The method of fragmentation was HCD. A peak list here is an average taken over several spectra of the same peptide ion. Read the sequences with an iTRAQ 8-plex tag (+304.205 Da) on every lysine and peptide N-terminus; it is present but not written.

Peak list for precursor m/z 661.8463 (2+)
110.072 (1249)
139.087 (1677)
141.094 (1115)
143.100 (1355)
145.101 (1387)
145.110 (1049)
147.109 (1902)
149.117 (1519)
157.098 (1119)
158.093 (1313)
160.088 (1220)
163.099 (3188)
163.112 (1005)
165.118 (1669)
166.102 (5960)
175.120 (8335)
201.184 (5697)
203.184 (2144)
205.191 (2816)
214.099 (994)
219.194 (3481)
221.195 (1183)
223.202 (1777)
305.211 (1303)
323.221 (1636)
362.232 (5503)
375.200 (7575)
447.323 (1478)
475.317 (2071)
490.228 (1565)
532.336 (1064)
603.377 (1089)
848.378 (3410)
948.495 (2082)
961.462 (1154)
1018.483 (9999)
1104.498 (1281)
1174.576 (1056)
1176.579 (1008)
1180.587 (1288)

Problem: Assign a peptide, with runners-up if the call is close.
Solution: GIGATEDAER, confident, 99%

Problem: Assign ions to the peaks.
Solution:
175.120,y1
375.200,y3
362.232,b1
848.378,y8
948.495,b7
475.317,b2
490.228,y4
447.323,a2
158.093,y1-NH3
305.211,intact tag
961.462,y9
603.377,b4
532.336,b3

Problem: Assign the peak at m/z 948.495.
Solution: m/z 948.495 is due to b7, that is, the first 7 residues (GIGATED), charge 1+.

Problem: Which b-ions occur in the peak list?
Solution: b1, b2, b3, b4 and b7.